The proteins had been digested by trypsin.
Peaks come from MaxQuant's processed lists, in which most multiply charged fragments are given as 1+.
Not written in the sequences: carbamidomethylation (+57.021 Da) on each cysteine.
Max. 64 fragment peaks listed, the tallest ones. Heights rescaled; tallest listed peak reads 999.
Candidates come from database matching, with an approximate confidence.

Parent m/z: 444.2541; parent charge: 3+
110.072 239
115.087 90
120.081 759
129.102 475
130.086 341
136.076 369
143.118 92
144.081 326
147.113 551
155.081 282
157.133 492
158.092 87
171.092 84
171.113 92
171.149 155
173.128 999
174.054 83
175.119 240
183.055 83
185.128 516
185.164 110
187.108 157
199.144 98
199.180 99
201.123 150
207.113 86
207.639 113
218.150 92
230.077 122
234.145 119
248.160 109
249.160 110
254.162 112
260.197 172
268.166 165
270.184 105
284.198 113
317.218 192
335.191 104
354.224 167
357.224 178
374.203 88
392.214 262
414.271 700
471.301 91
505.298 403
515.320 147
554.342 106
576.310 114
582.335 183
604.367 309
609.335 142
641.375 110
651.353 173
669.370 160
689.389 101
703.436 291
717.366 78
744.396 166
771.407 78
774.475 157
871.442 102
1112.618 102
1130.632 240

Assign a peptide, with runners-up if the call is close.
SIRPQSFTPGLK
Conf.: 99%
Alternatives: none

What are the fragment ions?
ion	m/z
y1	147.113
y2	260.197
y3	317.218
y4	414.271
y4++	207.639
y5	515.320
y10	1130.632
b2	201.123
b3	357.224
b5	582.335
b6	669.370
b6++	335.191
y1-H2O	129.102
y1-NH3	130.086
y5-H2O++	249.160
y10-H2O	1112.618
b6-H2O	651.353
a2	173.128
a5	554.342
a6	641.375
int. GL-CO	143.118
int. PG	155.081
int. GL	171.113
int. RP	254.162
int. PGL	268.166
imm. F	120.081

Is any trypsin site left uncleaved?
No.